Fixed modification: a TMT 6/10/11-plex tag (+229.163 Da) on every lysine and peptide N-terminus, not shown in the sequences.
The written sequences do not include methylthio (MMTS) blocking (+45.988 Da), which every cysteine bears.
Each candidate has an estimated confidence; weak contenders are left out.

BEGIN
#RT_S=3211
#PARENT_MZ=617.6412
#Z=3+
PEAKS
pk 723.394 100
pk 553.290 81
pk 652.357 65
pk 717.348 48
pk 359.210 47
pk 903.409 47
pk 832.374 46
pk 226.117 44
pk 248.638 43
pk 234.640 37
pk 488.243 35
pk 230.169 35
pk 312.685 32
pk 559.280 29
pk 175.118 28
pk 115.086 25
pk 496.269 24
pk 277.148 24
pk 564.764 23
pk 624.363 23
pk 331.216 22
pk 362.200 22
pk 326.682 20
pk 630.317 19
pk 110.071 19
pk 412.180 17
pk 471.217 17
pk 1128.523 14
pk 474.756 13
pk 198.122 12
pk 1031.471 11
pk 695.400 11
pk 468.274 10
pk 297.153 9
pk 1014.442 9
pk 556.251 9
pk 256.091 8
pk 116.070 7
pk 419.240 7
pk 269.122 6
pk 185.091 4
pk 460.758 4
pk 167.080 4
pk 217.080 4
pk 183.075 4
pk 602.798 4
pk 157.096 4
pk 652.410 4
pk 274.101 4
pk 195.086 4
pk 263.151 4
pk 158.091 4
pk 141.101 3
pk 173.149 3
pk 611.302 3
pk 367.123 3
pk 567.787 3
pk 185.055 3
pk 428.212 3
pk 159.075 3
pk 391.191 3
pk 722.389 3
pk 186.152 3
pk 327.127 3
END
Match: EHGVAPQADSAAPSER (almost certain, 99%)
Mods: only the fixed ones; Share of listed intensity explained: 87%; Bond coverage: 14 of 15; Residues the ladder does not order: S14-E15
Peak annotations:
| m/z | ion |
|---|---|
| 110.071 | imm(H) |
| 157.096 | internal-GV |
| 158.091 | y1-NH3 |
| 159.075 | internal-SA |
| 167.080 | internal-PS-H2O |
| 175.118 | y1 |
| 185.091 | internal-PS |
| 195.086 | internal-HG |
| 198.122 | internal-PQ-CO |
| 217.080 | internal-SE |
| 226.117 | internal-PQ |
| 230.169 | whole tag |
| 248.638 | b2++ |
| 256.091 | internal-ADS-H2O |
| 274.101 | internal-ADS |
| 277.148 | b3++ |
| 297.153 | internal-APQ |
| 326.682 | b4++ |
| 331.216 | a1 |
| 359.210 | b1 |
| 362.200 | b5++ |
| 391.191 | y3 |
| 412.180 | internal-PQAD |
| 468.274 | a2 |
| 471.217 | y4-NH3 |
| 474.756 | b7++ |
| 488.243 | y4 |
| 496.269 | b2 |
| 553.290 | b3 |
| 556.251 | y11-NH3++ |
| 559.280 | y5 |
| 564.764 | y11++ |
| 567.787 | b9++ |
| 611.302 | b10++ |
| 624.363 | a4 |
| 630.317 | y6 |
| 652.357 | b4 |
| 695.400 | a5 |
| 717.348 | y7 |
| 723.394 | b5 |
| 832.374 | y8 |
| 903.409 | y9 |
| 1014.442 | y10-NH3 |
| 1031.471 | y10 |
| 1128.523 | y11 |

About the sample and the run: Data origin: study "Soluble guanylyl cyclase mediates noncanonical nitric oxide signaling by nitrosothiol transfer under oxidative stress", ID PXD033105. Species in the dataset: Mus musculus and Rattus norvegicus. The proteins had been digested by trypsin. Instrument for these spectra: Q Exactive HF.